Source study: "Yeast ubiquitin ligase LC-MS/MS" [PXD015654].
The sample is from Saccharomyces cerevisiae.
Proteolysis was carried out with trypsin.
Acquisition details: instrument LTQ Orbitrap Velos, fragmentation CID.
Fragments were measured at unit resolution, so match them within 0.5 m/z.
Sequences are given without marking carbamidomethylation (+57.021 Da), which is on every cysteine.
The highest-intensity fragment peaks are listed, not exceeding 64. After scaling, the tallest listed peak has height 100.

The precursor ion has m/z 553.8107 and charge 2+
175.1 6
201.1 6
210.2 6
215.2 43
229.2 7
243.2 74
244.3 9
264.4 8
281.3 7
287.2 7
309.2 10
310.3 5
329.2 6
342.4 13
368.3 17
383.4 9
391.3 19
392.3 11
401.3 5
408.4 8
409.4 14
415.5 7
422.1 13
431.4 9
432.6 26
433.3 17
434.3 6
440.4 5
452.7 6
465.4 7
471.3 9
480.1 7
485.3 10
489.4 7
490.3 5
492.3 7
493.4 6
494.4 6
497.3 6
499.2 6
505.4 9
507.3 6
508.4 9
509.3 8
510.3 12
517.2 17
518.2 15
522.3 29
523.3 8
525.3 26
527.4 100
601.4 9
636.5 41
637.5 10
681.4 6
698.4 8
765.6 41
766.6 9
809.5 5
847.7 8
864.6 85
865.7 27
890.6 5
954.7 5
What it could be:
- LEVENLQQK[+6.0201] (0.99)
PTMs: a heavy SILAC label on K9; Chemical formula: C41[13C]6H81N13O17; Precursor error: -0.6 ppm; Share of listed intensity explained: 51%; Bond coverage: 7 of 8; Source protein: Glycerophosphocholine acyltransferase 1 (GPC1, P48236); Protein positions: 385-393; Protein's organism: Saccharomyces cerevisiae; Precursor neutral mass: 1105.607 Da; Order taken from the database: L1-E2
Fragment annotation: y2 = 281.3; y3 = 409.4; y4 = 522.3; y5 = 636.5; y6 = 765.6; y6^2+ = 383.4; y7 = 864.6; b2 = 243.2; b3 = 342.4; b4 = 471.3; b6 = 698.4; b8 = 954.7; y2-NH3 = 264.4; y3-H2O = 391.3; y4-NH3 = 505.4; y7-NH3 = 847.7; b6-NH3 = 681.4; b7-NH3 = 809.5; a2 = 215.2; y4 isotope = 523.3; y5 isotope = 637.5; y6 isotope = 766.6; y7 isotope = 865.7